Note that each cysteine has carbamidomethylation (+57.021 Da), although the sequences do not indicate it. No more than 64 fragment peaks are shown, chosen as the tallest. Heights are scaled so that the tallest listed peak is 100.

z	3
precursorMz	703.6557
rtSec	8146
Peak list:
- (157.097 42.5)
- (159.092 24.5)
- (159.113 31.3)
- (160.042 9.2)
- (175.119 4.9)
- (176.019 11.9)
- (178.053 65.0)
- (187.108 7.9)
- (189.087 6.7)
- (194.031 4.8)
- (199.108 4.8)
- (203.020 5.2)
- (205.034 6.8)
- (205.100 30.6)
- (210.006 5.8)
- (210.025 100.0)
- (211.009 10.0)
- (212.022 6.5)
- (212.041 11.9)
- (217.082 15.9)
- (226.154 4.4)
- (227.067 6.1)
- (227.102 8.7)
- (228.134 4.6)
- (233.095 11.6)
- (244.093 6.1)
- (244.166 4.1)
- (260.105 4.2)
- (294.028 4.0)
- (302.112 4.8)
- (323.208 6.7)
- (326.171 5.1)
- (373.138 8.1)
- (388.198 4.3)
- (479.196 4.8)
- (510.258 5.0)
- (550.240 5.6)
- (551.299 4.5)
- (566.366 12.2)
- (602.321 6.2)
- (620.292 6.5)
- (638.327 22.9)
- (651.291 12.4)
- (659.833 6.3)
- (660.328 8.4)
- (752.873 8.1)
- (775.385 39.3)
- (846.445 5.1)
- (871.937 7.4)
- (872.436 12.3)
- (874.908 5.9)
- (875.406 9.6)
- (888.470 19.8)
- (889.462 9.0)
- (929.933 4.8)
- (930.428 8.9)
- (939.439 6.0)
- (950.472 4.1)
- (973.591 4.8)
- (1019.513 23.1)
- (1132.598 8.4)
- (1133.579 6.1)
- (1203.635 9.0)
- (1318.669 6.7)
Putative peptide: TMQDEWDALMIHSFTQR (99%)
Modified residues: none
Formula: C91H137N25O29S2
Error: -0.1 ppm
Share of listed intensity explained: 35%
Bonds covered: 12 of 16
Species: Drosophila melanogaster
Neutral mass: 2107.945 Da
Order not fixed by the main ion series: T1-M2, D4-E5, F14-Q16
Assigned peaks: 159.092 = imm W, 175.119 = y(1), 205.100 = a(2), 233.095 = b(2), 373.138 = internal-QDE, 388.198 = y(6)^2, 510.258 = y(8)^2, 551.299 = y(4), 602.321 = y(10)^2, 638.327 = y(5), 659.833 = y(11)^2, 752.873 = y(12)^2, 775.385 = y(6), 874.908 = y(14)^2, 875.406 = y(14)^2+i, 888.470 = y(7), 929.933 = y(15)-H2O^2, 930.428 = y(15)-NH3^2, 1019.513 = y(8), 1132.598 = y(9), 1203.635 = y(10), 1318.669 = y(11)

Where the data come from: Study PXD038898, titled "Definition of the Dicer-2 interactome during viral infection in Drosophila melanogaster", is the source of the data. Sample species: Drosophila melanogaster. Conditions of this sample: material: whole adult flies; extract: anti-GFP immunoprecipitate. The proteins were cleaved with trypsin. Instrument used: Q Exactive.